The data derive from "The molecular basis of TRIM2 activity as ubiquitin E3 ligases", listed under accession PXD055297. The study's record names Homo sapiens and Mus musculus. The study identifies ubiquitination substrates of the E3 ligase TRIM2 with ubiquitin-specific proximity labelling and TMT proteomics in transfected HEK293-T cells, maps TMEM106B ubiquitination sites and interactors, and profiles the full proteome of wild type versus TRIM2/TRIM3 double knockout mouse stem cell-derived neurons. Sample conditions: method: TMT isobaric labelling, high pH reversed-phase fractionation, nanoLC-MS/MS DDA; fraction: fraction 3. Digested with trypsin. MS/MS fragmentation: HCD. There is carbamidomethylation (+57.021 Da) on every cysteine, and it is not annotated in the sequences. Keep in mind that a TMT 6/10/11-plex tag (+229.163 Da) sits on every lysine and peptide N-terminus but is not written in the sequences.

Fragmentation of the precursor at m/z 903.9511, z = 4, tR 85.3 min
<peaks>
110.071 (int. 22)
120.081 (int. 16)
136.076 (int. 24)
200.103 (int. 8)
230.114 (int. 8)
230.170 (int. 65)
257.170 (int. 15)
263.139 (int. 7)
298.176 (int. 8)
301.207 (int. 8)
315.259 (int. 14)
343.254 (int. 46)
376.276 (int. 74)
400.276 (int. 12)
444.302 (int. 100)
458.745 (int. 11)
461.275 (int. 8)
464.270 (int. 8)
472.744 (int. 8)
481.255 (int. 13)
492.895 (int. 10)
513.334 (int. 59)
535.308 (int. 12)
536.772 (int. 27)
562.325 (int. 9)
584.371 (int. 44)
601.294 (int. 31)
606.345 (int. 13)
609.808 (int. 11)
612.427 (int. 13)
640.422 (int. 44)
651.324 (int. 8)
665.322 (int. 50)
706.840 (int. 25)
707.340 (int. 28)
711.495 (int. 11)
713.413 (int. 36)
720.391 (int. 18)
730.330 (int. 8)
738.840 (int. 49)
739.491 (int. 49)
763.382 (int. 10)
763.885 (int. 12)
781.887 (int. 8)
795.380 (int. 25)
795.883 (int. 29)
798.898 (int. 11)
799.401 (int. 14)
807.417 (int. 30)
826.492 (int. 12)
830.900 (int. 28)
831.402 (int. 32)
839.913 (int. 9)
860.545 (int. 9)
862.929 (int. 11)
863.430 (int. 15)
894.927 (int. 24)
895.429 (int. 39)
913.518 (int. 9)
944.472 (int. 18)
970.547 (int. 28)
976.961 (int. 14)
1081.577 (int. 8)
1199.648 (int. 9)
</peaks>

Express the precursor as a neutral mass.
The calculation (m/z − 1.00728) × 4 returns 3611.775 Da.

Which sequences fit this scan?
AYAANSHQEQM[Oxidation]LAQYVESFTQGSIEAHK (prob. 99%)

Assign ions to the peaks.
376.276 y(1)+
513.334 y(2)+
257.170 y(2)++
584.371 y(3)+
713.413 y(4)+
826.492 y(5)+
970.547 y(7)+
1199.648 y(9)+
301.207 b(1)+
464.270 b(2)+
535.308 b(3)+
606.345 b(4)+
720.391 b(5)+
807.417 b(6)+
944.472 b(7)+
472.744 b(7)++
536.772 b(8)++
601.294 b(9)++
665.322 b(10)++
738.840 b(11)++
795.380 b(12)++
830.900 b(13)++
894.927 b(14)++
1081.577 y(8)-NH3+
730.330 b(11)-NH3++
200.103 int AQ
230.114 int TQ
263.139 int YV
110.071 immonium H
120.081 immonium F
136.076 immonium Y
230.170 whole tag
795.883 b(12)++ isotope
831.402 b(13)++ isotope
895.429 b(14)++ isotope

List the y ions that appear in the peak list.
y1, y2, y3, y4, y5, y7 and y9.

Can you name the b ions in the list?
b1, b2, b3, b4, b5, b6, b7, b8, b9, b10, b11, b12, b13 and b14.

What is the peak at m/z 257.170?
The ion observed at m/z 257.170 is y(2)++. It represents the last 2 residues (HK), charge 2+.